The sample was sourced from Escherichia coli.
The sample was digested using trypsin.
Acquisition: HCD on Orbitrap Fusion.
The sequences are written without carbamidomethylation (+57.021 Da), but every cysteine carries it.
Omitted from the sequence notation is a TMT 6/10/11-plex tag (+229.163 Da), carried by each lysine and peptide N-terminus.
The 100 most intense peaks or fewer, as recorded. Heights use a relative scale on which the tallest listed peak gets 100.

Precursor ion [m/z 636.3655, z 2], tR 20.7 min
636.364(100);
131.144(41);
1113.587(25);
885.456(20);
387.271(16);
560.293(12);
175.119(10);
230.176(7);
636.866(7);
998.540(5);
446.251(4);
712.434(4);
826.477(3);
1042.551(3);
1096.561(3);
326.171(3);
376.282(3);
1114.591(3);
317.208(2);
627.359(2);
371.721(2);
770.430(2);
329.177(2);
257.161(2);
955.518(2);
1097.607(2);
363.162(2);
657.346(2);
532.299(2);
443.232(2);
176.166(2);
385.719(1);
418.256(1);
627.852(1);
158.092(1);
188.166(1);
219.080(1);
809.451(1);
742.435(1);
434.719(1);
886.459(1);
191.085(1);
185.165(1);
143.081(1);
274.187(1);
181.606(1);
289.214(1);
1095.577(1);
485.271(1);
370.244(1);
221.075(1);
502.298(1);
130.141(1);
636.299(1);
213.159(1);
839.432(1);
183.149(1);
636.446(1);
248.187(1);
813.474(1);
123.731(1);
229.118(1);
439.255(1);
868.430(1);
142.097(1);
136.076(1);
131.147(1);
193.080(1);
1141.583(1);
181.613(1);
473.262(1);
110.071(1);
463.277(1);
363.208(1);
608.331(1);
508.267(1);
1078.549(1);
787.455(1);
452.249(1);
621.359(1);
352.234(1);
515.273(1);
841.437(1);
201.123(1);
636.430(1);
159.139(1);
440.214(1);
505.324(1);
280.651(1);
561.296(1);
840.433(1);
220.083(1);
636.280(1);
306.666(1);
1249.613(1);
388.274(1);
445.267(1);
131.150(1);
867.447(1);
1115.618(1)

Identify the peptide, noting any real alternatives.
SENPIDLVR (very high)

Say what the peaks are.
parent^2+: 636.36
reporter ion: 131.14
b6: 885.46
y3: 387.27
b3: 560.29
y1: 175.12
parent^2+ iso1: 636.87
b7: 998.54
b2: 446.25
y6: 712.43
y7: 826.48
int. PID: 326.17
b1: 317.21
parent-H2O^2+: 627.36
b5: 770.43
y2-NH3: 257.16
y8: 955.52
b8: 1097.61
b4: 657.35
a3: 532.30
a2: 418.26
parent-NH3^2+: 627.85
y1-NH3: 158.09
y7-NH3: 809.45
a5: 742.44
b6 iso1: 886.46
int. LV-CO: 185.17
y2: 274.19
a1: 289.21
y4-NH3: 485.27
y3-NH3: 370.24
y4: 502.30
reporter ion: 130.14
int. LV: 213.16
int. ID: 229.12
int. PIDL: 439.26
b6-NH3: 868.43
reporter ion: 131.15
int. ID-CO: 201.12
int. NPID: 440.21
b3 iso1: 561.30
y3 iso1: 388.27
reporter ion: 131.15
b6-H2O: 867.45

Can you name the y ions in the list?
y1, y2, y3, y4, y6, y7 and y8.

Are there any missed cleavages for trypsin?
No missed sites.